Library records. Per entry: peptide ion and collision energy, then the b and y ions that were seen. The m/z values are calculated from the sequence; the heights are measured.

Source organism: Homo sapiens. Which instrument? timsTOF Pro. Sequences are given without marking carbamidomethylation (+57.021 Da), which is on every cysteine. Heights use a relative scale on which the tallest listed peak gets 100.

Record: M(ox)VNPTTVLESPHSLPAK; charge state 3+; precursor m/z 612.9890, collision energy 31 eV
• 836.462 100 y8
• 589.332 94 y11(2+)
• 539.798 87 y10(2+)
• 315.203 86 y3
• 247.111 78 b2
• 738.906 77 y14(2+)
• 965.505 72 y9
• 375.219 70 y7(2+)
• 759.371 65 b7
• 483.256 63 y9(2+)
• 428.287 60 y4
• 690.380 52 y13(2+)
• 1078.589 48 y10
• 1177.658 47 y11
• 795.928 43 y15(2+)
• 361.154 42 b3
• 1001.497 42 b9
• 639.856 38 y12(2+)
• 559.254 32 b5
• 1278.705 28 y12
• 652.378 24 y6
• 705.340 23 b13(2+)
• 749.430 19 y7
• 515.319 6 y5

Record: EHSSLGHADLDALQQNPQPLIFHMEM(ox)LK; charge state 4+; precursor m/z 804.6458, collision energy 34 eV
• 750.391 100 y12(2+)
• 637.835 80 y10(2+)
• 532.767 72 y8(2+)
• 524.246 66 b10(2+)
• 737.850 62 b14(2+)
• 971.456 62 b18(2+)
• 267.109 58 b2
• 354.141 58 b3
• 807.413 57 y13(2+)
• 801.879 54 b15(2+)
• 804.374 50 y6
• 441.173 49 b4
• 1085.045 49 y18(2+)
• 951.443 45 y7
• 858.900 38 b16(2+)
• 467.704 35 b9(2+)
• 673.820 34 b13(2+)
• 581.760 33 b11(2+)
• 611.278 33 b6
• 1064.527 32 y8
• 617.278 30 b12(2+)
• 1274.664 24 y10

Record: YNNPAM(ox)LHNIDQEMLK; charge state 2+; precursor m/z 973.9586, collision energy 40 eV
• 392.156 100 b3
• 391.237 98 y3
• 820.366 73 b7
• 648.339 35 y5
• 1184.552 22 b10
• 957.425 16 b8